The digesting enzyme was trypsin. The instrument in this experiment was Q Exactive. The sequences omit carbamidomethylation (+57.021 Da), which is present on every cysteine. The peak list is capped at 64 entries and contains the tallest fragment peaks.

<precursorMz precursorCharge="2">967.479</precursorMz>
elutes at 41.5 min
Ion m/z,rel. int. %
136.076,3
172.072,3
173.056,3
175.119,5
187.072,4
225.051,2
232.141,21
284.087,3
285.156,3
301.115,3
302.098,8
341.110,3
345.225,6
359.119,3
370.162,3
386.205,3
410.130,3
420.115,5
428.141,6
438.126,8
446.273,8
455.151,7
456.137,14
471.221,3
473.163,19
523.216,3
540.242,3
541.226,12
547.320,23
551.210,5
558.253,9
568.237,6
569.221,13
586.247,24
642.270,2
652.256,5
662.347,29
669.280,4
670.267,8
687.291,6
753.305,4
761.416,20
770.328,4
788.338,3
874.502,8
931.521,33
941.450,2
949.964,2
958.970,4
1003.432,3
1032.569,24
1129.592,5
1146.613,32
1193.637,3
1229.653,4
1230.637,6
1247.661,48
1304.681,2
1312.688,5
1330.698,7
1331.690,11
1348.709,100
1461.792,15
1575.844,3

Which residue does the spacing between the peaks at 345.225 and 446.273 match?
Taking the difference yields 101.048, in agreement with threonine (T), residue mass 101.048.

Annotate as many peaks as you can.
175.119 y1; 232.141 y2; 345.225 y3; 446.273 y4; 547.320 y5; 662.347 y6; 761.416 y7; 874.502 y8; 931.521 y9; 1032.569 y10; 1146.613 y11; 1247.661 y12; 1348.709 y13; 1461.792 y14; 1575.844 y15; 173.056 b2; 302.098 b3; 359.119 b4; 473.163 b5; 586.247 b6; 687.291 b7; 788.338 b8; 1003.432 b10; 1129.592 y11-NH3; 1229.653 y12-H2O; 1230.637 y12-NH3; 1330.698 y13-H2O; 1331.690 y13-NH3; 284.087 b3-H2O; 341.110 b4-H2O; 455.151 b5-H2O; 456.137 b5-NH3; 568.237 b6-H2O; 569.221 b6-NH3; 669.280 b7-H2O; 670.267 b7-NH3; 770.328 b8-H2O; 558.253 a6; 958.970 parent-NH3^2; 172.072 int. GN; 187.072 int. GE; 285.156 int. GNI; 301.115 int. EGN; 386.205 int. GNIT

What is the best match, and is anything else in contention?
DGEGNITTNTGLVDTTIGR
Probability correct: 99%

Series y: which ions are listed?
y1, y2, y3, y4, y5, y6, y7, y8, y9, y10, y11, y12, y13, y14 and y15.

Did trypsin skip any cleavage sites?
Missed sites: 0.

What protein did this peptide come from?
DNA-directed RNA polymerase subunit beta' (rpoC, Q7N9A3), residues 558 to 576.